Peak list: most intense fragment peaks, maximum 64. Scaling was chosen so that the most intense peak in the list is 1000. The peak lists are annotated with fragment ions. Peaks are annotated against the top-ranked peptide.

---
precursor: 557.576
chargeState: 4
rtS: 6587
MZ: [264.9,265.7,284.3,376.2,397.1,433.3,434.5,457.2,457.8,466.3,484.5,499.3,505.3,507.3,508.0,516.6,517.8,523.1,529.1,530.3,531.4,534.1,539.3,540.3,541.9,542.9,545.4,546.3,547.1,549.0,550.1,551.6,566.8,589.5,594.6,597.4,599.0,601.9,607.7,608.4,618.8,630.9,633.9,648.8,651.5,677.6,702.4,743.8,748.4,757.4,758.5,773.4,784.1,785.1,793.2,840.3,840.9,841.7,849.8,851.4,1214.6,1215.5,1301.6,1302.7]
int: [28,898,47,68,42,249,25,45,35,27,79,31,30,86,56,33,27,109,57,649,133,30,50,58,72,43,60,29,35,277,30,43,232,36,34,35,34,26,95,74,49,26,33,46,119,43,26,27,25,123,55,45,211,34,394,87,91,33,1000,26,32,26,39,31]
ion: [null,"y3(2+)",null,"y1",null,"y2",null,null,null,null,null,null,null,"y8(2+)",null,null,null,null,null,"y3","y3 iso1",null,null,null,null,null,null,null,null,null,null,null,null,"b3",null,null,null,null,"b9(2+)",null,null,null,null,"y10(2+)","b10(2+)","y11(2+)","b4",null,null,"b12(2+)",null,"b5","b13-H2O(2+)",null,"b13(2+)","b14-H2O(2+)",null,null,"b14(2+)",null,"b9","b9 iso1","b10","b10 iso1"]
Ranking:
1. [+229.1629]-DIMLATGK[+42.0106]LSPDAIPGK[+229.1629] | almost certain, 99%
PTMs: a TMT 6/10/11-plex tag on the N-terminus, acetylation on K8 and a TMT 6/10/11-plex tag on K17; Backbone bonds with an ion: 12 of 16; Source protein: Fatty acid synthase (FASN, P49327); Location: 1575-1591; Species: Homo sapiens; Precursor neutral mass: 2226.275 Da; Order taken from the database: D1-M3, K8-L9, P11-D12

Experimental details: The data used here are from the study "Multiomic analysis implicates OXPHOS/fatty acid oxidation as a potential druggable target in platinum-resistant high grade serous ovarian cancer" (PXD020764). Organism(s): Homo sapiens. Sample details: material: cells; health: high grade serous ovarian cancer; extract: acetyl-lysine peptide enrichment (acetylome); multiplexed conditions: cell line pairs (platinum-sensitive and resistant), carboplatin 8 h, 24 h or vehicle, plus bridge channel. Protein cleavage by trypsin. Fragmentation: CID; instrument: Orbitrap Fusion. Fragment masses are of low resolution, good to about 0.5 m/z.